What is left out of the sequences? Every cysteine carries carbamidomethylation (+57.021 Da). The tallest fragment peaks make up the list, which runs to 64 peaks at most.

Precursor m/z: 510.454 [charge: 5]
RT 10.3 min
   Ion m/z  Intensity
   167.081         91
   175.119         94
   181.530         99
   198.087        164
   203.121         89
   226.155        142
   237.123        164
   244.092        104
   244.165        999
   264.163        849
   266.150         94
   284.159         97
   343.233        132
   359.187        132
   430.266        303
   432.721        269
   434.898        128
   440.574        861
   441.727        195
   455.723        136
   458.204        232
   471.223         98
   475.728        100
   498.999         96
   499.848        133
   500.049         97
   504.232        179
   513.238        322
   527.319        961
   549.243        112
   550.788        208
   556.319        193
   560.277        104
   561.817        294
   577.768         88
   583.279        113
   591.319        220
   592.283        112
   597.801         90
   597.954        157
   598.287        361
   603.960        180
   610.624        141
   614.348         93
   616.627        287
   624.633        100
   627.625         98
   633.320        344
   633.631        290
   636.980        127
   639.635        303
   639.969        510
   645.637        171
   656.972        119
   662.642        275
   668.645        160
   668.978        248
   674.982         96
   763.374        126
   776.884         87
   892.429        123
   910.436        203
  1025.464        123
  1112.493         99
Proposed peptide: EGHDKPVFN[+0.9840]GAGKPHSSTSSPSVPK - 90%
Elemental formula: C110H170N32O38
Calculated mass: 2547.2354 Da
Observed mass: 2547.234 Da
Stretches of unproven order: E1-V7, G10-T18, P24-K25
Ions assigned: 226.155 y2-18 | 244.092 internal-N[+0.9840]GA | 244.165 y2 | 264.163 y5^2 | 266.150 internal-PSV-18 | 284.159 internal-PSV | 343.233 y3 | 430.266 y4 | 455.723 b8^2 | 504.232 b9-18^2 | 513.238 b9^2 | 527.319 y5 | 549.243 b5-18 | 614.348 y6 | 616.627 b18^3 | 645.637 b19^3 | 763.374 b7 | 892.429 b8-18 | 910.436 b8 | 1025.464 b9

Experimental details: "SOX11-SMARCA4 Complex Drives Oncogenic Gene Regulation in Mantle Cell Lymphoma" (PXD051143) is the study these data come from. The biological source of the sample is Homo sapiens. Recorded for this sample: strain: JVM2; material: nuclear protein extract; genotype: BioID2-SOX11 fusion; treatment: doxycycline 0.1 ug/mL and biotin 50 uM; time: 24 h; extract: streptavidin pull-down of biotinylated proteins. Protease for the digest: trypsin. Instrument: Orbitrap Fusion Lumos; fragmentation: HCD.